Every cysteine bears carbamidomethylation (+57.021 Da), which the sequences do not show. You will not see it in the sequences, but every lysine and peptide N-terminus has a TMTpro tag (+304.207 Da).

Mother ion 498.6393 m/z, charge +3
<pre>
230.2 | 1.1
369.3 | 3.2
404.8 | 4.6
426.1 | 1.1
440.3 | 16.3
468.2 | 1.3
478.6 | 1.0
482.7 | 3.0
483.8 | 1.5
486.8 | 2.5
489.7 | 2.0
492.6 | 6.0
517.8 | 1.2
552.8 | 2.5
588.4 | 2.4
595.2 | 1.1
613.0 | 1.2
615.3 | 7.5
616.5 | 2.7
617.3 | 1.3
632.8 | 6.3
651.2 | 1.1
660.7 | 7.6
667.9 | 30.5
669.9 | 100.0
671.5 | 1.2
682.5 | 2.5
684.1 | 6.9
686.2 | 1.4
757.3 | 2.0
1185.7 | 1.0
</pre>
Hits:
#1 KAAPGAAGSR (prob. 0.99)
Modified residues: only the fixed ones; Formula: C52[13C]14H114N16[15N]4O18; Matched intensity: 25%; Species: Homo sapiens; Order not fixed by the main ion series: P4-A6, G8-S9
Fragment matches:
440.3	b3++
660.7	b9++
615.3	y7
492.6	p-H2O+++
404.8	b2++
369.3	b1++
616.5	y7 isotope
552.8	b6++
588.4	b7++
757.3	y9
686.2	y8

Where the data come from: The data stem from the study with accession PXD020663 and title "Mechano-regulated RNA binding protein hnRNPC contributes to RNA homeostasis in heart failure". Sample species: Homo sapiens. For digestion, trypsin was used. Instrument and fragmentation method: Orbitrap Fusion Lumos, CID. Expect fragment mass errors of up to 0.5 m/z.